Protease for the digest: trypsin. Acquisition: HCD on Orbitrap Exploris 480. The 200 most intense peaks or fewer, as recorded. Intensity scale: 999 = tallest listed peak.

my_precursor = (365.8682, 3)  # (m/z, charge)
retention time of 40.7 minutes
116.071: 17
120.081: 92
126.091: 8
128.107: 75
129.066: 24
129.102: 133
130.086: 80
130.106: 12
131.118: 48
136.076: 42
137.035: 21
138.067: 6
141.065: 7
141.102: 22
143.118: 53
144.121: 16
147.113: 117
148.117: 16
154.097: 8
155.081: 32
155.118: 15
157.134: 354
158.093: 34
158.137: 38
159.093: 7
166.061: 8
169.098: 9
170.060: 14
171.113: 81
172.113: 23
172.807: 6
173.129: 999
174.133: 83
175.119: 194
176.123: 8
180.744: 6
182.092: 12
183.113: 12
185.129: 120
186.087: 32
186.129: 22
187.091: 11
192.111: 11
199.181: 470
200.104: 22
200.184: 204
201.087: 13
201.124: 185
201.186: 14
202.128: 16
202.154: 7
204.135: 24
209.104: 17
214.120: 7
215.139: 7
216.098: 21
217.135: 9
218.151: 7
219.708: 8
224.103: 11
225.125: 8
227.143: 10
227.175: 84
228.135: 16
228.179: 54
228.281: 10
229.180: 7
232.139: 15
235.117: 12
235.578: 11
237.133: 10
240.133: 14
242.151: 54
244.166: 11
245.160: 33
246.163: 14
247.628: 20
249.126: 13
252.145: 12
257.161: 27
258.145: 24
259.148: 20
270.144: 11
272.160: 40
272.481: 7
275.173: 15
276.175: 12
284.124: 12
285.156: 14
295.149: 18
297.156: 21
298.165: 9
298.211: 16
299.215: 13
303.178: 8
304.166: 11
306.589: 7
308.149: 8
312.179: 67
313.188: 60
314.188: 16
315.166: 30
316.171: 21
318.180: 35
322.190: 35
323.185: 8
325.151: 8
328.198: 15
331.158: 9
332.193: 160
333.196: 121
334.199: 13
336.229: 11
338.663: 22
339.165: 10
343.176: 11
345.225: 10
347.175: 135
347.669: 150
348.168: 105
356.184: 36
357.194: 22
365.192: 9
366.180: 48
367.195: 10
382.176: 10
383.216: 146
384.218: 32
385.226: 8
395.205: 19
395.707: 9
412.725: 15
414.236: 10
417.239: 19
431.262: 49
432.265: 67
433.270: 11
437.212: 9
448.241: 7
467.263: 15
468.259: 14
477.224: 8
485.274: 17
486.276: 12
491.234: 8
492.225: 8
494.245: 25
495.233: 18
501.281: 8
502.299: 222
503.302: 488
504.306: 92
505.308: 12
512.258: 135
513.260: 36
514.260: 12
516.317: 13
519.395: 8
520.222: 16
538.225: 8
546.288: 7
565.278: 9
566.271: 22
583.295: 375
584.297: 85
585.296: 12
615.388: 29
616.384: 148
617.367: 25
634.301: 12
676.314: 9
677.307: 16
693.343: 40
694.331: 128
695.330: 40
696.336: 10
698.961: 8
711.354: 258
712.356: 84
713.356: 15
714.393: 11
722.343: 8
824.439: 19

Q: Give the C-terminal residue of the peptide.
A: It is arginine (R).

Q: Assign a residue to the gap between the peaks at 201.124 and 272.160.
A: The gap amounts to 71.036; the matching residue is alanine (A) at residue mass 71.037.

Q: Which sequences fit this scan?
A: SLALQAEAHR
Estimated probability: 0.99

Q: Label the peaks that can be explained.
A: 175.119 y1, 312.179 y2, 383.216 y3, 192.111 y3++, 512.258 y4, 583.295 y5, 711.354 y6, 356.184 y6++, 824.439 y7, 412.725 y7++, 448.241 y8++, 201.124 b2, 272.160 b3, 158.093 y1-NH3, 295.149 y2-NH3, 494.245 y4-H2O, 495.233 y4-NH3, 247.628 y4-H2O++, 566.271 y5-NH3, 693.343 y6-H2O, 694.331 y6-NH3, 347.175 y6-H2O++, 347.669 y6-NH3++, 183.113 b2-H2O, 173.129 a2, 244.166 a3, 157.134 internal LA-CO, 185.129 internal LA, 200.104 internal QA, 201.087 internal AE, 209.104 internal AH, 242.151 internal LQ, 298.211 internal LAL, 313.188 internal ALQ, 158.137 internal LA-CO isotope, 174.133 a2 isotope, 176.123 y1 isotope, 202.128 b2 isotope, 348.168 y6-NH3++ isotope, 384.218 y3 isotope, 513.260 y4 isotope, 514.260 y4 2nd isotope, 584.297 y5 isotope, 585.296 y5 2nd isotope, 695.330 y6-NH3 isotope, 696.336 y6-NH3 2nd isotope, 712.356 y6 isotope, 713.356 y6 2nd isotope